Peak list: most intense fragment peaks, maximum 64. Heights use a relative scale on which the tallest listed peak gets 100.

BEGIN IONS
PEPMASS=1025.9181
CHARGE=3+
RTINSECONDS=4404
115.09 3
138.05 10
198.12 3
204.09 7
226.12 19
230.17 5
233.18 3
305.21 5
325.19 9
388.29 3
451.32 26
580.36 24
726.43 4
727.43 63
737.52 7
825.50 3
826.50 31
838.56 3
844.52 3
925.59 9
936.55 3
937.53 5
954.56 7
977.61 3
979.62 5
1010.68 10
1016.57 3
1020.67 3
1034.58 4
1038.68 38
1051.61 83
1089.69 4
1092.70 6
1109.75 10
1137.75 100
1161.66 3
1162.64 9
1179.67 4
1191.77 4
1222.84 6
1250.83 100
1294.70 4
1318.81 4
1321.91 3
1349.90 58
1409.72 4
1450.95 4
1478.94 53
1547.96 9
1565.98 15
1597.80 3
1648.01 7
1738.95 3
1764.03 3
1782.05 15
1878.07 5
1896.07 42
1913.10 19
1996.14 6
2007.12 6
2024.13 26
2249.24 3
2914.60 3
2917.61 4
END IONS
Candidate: [TMTpro]-K[TMTpro]TSLVIVESTDDQPQVFEK[TMTpro] (almost certain)
Molecular formula: C119[13C]21H230N26[15N]6O43; Error: +0.1 ppm; Explained intensity: 80%; Cleavages seen: 18 of 18; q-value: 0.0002; Residues the ladder does not order: none
Fragment assignments: y1 451.32 | y2 580.36 | y3 727.43 | y4 826.50 | y5 954.56 | y6 1051.61 | y7 1179.67 | y8 1294.70 | y9 1409.72 | y11 1597.80 | b1 737.52 | b2 838.56 | b3 925.59 | b4 1038.68 | b5 1137.75 | b6 1250.83 | b7 1349.90 | b8 1478.94 | b9 1565.98 | b11 1782.05 | y5-H2O 936.55 | y5-NH3 937.53 | y6-NH3 1034.58 | y7-H2O 1161.66 | y7-NH3 1162.64 | b4-H2O 1020.67 | b9-H2O 1547.96 | b10-NH3++ 825.50 | b11-H2O 1764.03 | b13-H2O 2007.12 | a4 1010.68 | a5 1109.75 | a6 1222.84 | a7 1321.91 | a8 1450.95 | int(QP-CO) 198.12 | int(QP) 226.12 | int(PQV) 325.19 | cleaved tag 305.21

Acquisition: The sample comes from Rattus norvegicus. The sample: material: hippocampus; time: aged (70 weeks old at start); tmt mix: ethanol gavage and water gavage rats; fraction: 17. The protease used was trypsin. The data come from Q Exactive HF.